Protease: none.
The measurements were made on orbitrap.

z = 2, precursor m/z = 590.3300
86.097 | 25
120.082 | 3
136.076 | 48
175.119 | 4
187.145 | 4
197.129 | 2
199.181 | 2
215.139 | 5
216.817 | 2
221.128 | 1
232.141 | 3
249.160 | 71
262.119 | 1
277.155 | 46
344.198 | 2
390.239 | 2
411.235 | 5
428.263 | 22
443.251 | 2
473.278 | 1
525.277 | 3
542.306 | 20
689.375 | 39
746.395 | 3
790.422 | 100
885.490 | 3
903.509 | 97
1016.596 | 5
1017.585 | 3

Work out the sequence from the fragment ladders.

The precursor's neutral mass is 1178.645 Da, given m/z 590.3300 and charge 2+.

y series, reading in from the C-terminus, initial value water plus a proton (19.018):
y1 175.119: +156.101 = R
y2 232.141: +57.022 = G
y4 428.263: +196.122 = perhaps P + V (order unknown)
y5 542.306: +114.043 = N
y6 689.375: +147.069 = F
y7 790.422: +101.047 = T
y8 903.509: +113.087 = L/I
y9 1016.596: +113.087 = L/I
Final y -> MH+: 163.06 = Y

b ions in order from the N-terminus, measured from a proton (1.007):
b2 277.155: +276.148 = perhaps L/I + Y (order unknown)
b3 390.239: +113.084 = L/I

Result: YLLTFN[gap 196.122]GR, incomplete where a mass is shown. Any L could be I.

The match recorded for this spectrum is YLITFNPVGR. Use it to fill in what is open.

The gap of 196.122 is PV, calculated 196.121.
The peptide's calculated mass is 1178.645 Da.

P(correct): 99%
Identified fragments: 86.097 (immonium L/I); 120.082 (immonium F); 136.076 (immonium Y); 175.119 (y1); 187.145 (internal IT-28); 197.129 (internal PV); 215.139 (internal IT); 232.141 (y2); 249.160 (a2); 262.119 (internal FN); 277.155 (b2); 390.239 (b3); 411.235 (y4-17); 428.263 (y4); 443.251 (y8-18^2); 473.278 (b4-18); 525.277 (y5-17); 542.306 (y5); 689.375 (y6); 790.422 (y7); 885.490 (y8-18); 903.509 (y8); 1016.596 (y9)